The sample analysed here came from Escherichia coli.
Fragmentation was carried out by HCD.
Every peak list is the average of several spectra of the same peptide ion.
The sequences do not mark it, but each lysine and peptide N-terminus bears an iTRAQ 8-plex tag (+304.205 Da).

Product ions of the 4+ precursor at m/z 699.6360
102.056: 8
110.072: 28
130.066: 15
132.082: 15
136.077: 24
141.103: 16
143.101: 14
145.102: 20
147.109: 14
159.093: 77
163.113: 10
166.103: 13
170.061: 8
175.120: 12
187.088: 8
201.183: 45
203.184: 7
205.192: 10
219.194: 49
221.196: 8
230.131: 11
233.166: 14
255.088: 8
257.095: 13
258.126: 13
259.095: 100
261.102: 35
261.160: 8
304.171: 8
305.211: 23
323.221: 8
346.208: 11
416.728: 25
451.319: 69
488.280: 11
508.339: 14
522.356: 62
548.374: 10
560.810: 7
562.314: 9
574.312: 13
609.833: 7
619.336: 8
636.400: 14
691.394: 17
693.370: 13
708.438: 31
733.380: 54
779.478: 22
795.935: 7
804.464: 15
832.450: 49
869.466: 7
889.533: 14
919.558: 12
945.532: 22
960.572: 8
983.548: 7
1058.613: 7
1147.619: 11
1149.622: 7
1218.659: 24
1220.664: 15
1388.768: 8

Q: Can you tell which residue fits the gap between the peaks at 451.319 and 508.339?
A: They sit 57.020 apart, and that matches glycine (G) (residue mass 57.021).

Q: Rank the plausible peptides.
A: QEGNVILFIDELHTM[+15.9949]VGAGK
Confidence: 99%

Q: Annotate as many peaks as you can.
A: 102.06 (imm(E)); 110.07 (imm(H)); 305.21 (whole tag); 451.32 (y1); 508.34 (y2); 560.81 (y8++); 562.31 (b2); 619.34 (b3); 636.40 (y4); 733.38 (b4); 795.94 (y12++); 804.46 (a5); 832.45 (b5); 869.47 (y13++); 919.56 (y7-CH4SO); 945.53 (b6); 983.55 (y7); 1058.61 (b7)

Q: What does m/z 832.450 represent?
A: The signal at m/z 832.450 is annotated b5: the first 5 residues (QEGNV), charge 1+.

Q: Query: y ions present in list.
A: y1, y2, y4, y7, y8, y12 and y13.

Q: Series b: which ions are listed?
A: b2, b3, b4, b5, b6 and b7.

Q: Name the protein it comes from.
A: Chaperone protein ClpB (clpB, P63284), residues 269 to 288.